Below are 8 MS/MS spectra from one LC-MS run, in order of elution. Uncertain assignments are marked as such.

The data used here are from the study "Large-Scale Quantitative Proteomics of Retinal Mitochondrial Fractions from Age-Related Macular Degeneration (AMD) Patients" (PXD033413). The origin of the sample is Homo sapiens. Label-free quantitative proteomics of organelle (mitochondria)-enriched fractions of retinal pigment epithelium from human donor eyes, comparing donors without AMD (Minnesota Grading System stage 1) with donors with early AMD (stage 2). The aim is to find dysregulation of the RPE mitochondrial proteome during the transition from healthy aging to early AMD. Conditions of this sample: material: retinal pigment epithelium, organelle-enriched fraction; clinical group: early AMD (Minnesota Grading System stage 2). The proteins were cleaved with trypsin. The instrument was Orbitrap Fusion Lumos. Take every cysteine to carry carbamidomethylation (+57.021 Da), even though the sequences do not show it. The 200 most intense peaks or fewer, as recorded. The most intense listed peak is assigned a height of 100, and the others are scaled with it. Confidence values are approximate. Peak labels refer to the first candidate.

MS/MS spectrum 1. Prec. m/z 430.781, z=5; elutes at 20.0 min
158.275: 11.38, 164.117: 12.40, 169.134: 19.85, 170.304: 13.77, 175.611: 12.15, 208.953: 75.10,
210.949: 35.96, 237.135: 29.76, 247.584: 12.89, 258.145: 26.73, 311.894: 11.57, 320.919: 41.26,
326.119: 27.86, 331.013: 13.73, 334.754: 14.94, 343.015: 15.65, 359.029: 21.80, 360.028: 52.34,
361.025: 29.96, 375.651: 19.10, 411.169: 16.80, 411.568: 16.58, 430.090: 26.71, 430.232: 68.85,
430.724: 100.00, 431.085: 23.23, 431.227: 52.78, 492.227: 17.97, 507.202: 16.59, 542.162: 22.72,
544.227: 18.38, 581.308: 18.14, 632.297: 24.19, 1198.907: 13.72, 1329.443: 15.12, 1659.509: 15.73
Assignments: b2 at 237.135; y2-H2O at 258.145; y4 at 492.227; y8++ at 507.202
Putative peptide: VHECDHPVYHSCHSEEK - 60%; or none of these - 40%

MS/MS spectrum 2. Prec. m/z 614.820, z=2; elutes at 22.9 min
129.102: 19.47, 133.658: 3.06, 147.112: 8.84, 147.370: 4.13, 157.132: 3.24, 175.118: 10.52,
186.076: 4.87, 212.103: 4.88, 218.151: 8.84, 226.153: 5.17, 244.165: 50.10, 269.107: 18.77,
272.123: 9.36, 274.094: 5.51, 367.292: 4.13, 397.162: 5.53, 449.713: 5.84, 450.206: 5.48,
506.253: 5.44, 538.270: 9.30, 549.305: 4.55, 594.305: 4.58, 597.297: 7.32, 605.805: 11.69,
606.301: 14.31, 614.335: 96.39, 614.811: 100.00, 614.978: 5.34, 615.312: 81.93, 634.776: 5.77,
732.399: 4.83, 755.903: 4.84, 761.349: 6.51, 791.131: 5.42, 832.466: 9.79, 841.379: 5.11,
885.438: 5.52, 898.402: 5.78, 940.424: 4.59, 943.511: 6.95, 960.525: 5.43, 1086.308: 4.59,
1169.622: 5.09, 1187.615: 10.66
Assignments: y1-H2O at 129.102; b2 at 269.107; precursor-NH3++ at 606.301; precursor-H2O++ at 605.805; y7 at 832.466; y2 at 218.151; y1 at 147.112; y8-NH3 at 943.511; b6 at 761.349; b7++ at 449.713; b7 at 898.402; b3 at 397.162; b8++ at 506.253; y8 at 960.525; y9++ at 549.305
Putative peptide: MHQHNIHLAK - 99%
Share of listed intensity explained: 23%

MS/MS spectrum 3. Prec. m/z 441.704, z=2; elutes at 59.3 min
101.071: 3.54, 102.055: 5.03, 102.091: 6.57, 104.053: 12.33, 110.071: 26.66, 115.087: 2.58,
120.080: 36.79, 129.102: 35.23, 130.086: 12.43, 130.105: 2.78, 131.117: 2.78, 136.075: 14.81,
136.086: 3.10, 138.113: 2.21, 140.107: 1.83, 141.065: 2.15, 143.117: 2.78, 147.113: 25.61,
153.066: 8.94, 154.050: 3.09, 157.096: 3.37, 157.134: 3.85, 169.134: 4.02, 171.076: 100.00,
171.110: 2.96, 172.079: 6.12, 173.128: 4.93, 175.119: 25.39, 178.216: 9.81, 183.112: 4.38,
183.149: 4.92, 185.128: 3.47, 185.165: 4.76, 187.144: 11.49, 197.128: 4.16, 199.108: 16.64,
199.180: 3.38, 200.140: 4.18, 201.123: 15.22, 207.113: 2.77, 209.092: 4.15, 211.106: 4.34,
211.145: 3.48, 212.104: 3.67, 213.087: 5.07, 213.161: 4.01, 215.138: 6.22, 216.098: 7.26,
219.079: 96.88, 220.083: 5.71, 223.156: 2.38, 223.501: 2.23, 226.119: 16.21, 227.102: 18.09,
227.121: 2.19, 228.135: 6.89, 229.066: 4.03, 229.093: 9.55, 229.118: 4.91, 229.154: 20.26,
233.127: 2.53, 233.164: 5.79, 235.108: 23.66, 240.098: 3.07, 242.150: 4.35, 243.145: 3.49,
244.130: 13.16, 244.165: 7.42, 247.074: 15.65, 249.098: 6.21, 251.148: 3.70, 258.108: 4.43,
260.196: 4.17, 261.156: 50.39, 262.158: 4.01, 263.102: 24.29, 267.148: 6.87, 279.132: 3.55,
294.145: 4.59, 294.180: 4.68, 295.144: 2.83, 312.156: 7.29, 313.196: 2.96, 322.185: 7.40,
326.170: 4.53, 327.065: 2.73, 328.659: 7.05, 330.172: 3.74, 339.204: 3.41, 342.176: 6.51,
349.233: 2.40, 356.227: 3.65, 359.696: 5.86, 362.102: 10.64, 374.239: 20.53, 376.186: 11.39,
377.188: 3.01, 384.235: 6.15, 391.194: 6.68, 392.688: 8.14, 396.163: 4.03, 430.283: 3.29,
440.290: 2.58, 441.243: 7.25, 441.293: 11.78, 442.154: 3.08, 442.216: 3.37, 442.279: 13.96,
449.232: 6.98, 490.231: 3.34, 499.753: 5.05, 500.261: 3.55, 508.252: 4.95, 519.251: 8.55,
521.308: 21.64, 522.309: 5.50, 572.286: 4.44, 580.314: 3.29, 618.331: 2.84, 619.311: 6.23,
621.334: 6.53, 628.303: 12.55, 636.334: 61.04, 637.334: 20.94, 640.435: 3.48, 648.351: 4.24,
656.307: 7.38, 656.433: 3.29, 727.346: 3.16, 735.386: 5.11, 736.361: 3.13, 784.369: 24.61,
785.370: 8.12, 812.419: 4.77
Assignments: a2 at 219.079; y5 at 636.334; y2 at 261.156; immonium F at 120.080; y1-H2O at 129.102; y1 at 147.113; y4 at 521.308; y5 M+1 at 637.334; y3 at 374.239; b2 at 247.074; y2-NH3 at 244.130; y1-NH3 at 130.086; immonium M at 104.053; int. DFL at 376.186; b3 at 362.102; y5-NH3 at 619.311; a2 M+1 at 220.083; y4 M+1 at 522.309; b2-H2O at 229.066; y2 M+1 at 262.158; y3-H2O at 356.227; y2-H2O at 243.145; int. DFLN at 490.231; int. DFL M+1 at 377.188; y1-H2O M+1 at 130.105
Putative peptide: DMDFLNK - 99%
Share of listed intensity explained: 38%

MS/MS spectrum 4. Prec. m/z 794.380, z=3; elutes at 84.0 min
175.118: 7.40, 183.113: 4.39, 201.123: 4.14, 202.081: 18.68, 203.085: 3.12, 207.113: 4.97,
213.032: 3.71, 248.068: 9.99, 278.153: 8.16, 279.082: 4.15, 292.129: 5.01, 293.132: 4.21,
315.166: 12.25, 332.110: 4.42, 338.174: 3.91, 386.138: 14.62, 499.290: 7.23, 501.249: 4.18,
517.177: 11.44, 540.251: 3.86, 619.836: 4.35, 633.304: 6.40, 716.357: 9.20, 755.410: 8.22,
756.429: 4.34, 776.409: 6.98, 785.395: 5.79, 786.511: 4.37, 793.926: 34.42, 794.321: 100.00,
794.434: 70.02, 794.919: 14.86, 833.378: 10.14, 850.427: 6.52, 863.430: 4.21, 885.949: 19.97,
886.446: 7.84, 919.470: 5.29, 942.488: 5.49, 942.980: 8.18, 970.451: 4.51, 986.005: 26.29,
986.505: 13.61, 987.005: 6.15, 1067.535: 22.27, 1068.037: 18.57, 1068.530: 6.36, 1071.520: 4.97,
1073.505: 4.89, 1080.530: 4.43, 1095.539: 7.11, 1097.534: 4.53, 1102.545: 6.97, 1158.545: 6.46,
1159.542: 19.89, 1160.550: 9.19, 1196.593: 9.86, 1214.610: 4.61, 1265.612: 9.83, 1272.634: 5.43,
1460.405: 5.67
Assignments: y17++ at 986.005; y18++ at 1067.535; y15++ at 885.949; y18++ M+1 at 1068.037; y17++ M+1 at 986.505; b2 at 248.068; y15++ M+1 at 886.446; y1 at 175.118; y6 at 776.409; y9 at 1102.545; y14++ at 850.427; y18++ M+2 at 1068.530; y17++ M+2 at 987.005; y16++ at 942.488
Putative peptide: SCYSLANQLELNPDFSRPNR - 90%
Share of listed intensity explained: 24%

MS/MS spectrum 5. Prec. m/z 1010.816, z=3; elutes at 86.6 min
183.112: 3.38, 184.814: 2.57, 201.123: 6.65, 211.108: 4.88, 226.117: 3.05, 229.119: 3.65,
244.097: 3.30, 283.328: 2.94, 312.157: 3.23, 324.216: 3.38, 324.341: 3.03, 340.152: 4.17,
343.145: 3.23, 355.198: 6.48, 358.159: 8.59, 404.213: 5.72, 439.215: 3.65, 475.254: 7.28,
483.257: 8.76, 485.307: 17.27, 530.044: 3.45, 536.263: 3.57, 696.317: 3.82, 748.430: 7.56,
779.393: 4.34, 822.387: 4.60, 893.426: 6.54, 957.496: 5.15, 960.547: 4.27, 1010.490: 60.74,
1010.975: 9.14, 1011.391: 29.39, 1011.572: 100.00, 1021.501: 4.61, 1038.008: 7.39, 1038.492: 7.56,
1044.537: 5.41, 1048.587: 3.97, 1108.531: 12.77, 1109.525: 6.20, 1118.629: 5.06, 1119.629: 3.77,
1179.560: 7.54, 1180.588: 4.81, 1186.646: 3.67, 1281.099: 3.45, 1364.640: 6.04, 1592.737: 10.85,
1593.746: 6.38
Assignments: y12 at 1108.531; y17 at 1592.737; int. PEKQ at 483.257; b3 at 358.159; y13 at 1179.560; y21++ at 1038.008; y5 at 475.254; a2 at 201.123; y9 at 893.426; int. PEK at 355.198; y17 M+1 at 1593.746; y12 M+1 at 1109.525; y15 at 1364.640; y4 at 404.213; y11-CH4SO at 957.496; b2-H2O at 211.108; y11 at 1021.501; y8 at 822.387; b3-H2O at 340.152; b6-H2O at 696.317; b2 at 229.119; int. PMN at 343.145; int. QP at 226.117
Putative peptide: EVELNELEPEKQPMNAASGAAM(+15.99)SLAGAEK - 90%
Share of listed intensity explained: 32%

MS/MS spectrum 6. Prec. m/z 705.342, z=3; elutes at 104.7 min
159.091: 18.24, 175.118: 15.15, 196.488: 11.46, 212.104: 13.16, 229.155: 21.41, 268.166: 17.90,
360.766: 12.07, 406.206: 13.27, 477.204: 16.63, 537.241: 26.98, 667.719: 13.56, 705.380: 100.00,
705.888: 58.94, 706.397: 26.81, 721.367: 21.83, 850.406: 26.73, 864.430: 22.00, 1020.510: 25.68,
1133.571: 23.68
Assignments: y5 at 537.241; y8 at 850.406; y10 at 1020.510; y16++ at 864.430; y7 at 721.367; y1 at 175.118; y4 at 406.206
Putative peptide: EGAESLEQHLGLEALMSSGR - 90%
Share of listed intensity explained: 31%

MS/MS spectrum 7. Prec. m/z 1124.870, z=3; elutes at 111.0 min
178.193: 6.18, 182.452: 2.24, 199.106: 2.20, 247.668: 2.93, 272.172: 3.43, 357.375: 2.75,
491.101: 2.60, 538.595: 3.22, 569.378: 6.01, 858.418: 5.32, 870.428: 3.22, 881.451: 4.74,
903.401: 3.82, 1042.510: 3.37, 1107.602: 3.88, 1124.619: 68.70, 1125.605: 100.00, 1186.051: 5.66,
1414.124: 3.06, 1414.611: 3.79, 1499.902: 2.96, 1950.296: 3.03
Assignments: b8 at 858.418; y8 at 903.401; y2 at 272.172
Putative peptide: KACSPSNIPAVIITDMGTQEDGALEETQGSPR - 60%; or none of these - 40%

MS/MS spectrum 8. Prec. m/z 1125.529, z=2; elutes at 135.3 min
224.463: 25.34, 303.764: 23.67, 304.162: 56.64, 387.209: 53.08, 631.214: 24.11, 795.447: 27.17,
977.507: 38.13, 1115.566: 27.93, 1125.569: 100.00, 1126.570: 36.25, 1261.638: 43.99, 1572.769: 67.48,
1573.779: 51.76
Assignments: y13 at 1572.769; y2 at 304.162; b3 at 387.209; y13 M+1 at 1573.779; y10 at 1261.638; y8 at 977.507
Putative peptide: LLCMCPVDFHGIFQLDER - 90%
Share of listed intensity explained: 54%